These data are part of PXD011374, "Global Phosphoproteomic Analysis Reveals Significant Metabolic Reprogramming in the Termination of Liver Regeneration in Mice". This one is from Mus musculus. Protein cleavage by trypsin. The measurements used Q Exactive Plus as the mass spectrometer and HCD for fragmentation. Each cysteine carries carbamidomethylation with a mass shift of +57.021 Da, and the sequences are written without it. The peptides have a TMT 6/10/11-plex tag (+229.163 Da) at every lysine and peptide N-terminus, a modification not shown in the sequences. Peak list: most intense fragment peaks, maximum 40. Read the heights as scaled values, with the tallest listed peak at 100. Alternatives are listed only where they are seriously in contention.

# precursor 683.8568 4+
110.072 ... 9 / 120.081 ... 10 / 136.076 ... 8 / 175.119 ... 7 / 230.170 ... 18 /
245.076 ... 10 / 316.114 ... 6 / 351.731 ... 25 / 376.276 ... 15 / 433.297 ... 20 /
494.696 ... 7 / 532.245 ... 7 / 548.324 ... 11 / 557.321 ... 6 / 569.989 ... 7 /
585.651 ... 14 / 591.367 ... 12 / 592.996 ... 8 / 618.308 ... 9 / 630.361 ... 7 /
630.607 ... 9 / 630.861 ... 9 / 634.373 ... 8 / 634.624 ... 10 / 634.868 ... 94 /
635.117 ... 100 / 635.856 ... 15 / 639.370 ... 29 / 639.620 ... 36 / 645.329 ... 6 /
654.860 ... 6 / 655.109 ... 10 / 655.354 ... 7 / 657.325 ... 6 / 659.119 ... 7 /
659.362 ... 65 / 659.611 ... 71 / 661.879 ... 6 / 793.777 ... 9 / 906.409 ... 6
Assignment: KDQGPEVGVS[Phospho]NRS[Phospho]LVDGK 90%
Modifications: phosphorylation on S10 and phosphorylation on S13; Theoretical neutral mass: 2731.3916 Da; Precursor error: +2.4 ppm; Share of listed intensity explained: 33%; Backbone bonds with an ion: 5 of 17; Species: Mus musculus; Stretches of unproven order: K1-D2, Q3-E6, V7-V15
Annotation:
230.170,whole tag
351.731,b(2)++
376.276,y(1)
433.297,y(2)
548.324,y(3)
557.321,b(6)++
630.361,y(4)-NH3
659.362,precursor-H3PO4++++
659.611,precursor-H3PO4++++ isotope